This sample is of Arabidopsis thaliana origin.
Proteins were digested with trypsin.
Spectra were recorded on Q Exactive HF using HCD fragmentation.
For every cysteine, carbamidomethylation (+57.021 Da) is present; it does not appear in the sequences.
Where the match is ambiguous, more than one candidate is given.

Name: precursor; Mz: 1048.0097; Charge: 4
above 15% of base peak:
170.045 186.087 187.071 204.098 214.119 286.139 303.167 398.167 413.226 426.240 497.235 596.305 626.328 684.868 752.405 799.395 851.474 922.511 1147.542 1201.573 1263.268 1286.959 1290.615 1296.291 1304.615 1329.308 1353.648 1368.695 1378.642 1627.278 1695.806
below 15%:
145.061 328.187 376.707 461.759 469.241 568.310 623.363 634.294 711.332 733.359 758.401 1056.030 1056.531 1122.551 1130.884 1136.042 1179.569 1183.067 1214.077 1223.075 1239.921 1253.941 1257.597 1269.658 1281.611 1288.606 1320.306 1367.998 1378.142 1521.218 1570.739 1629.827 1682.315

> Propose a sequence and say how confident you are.
RAGQPIEVAPSYVFLACNHCSSYFTGQVLHPN(+0.98)GGAVVNA, high, 90%

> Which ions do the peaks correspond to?
y2-H2O (186.087); y2-NH3 (187.071); y2 (204.098); internal VN (214.119); y3-NH3 (286.139); y3 (303.167); b7(2+) (376.707); internal PN(+0.98)GGA (398.167); b4 (413.226); b8(2+) (426.240); b9(2+) (461.759); internal PN(+0.98)GGAV (497.235); b6 (623.363); b12-H2O(2+) (626.328); b13(2+) (684.868); b7 (752.405); b14(2+) (758.401); y9 (799.395); b8 (851.474); b9 (922.511); b19(2+) (1056.030); b19(2+) iso1 (1056.531); b30(3+) (1130.884); b20(2+) (1136.042); b21(2+) (1179.569); b32(3+) (1201.573); b22-H2O(2+) (1214.077); b22(2+) (1223.075); b35(3+) (1263.268); b12 (1269.658); b36(3+) (1296.291); b23(2+) (1304.615); b37(3+) (1329.308); b24(2+) (1378.142); b24(2+) iso1 (1378.642); b27(2+) (1521.218); b28(2+) (1570.739); b29(2+) (1627.278); b30(2+) (1695.806)

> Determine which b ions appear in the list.
b4, b6, b7, b8, b9, b12, b13, b14, b19, b20, b21, b22, b23, b24, b27, b28, b29, b30, b32, b35, b36 and b37.

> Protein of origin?
NADPH-dependent aldehyde reductase 1, chloroplastic (ChlADR1, Q9FZ42), residues 250 to 288; it is shared, with other genes numbering 2.

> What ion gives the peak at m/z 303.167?
m/z 303.167 is due to y3, that is, the last 3 residues (VNA), charge 1+.

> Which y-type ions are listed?
y2, y3 and y9.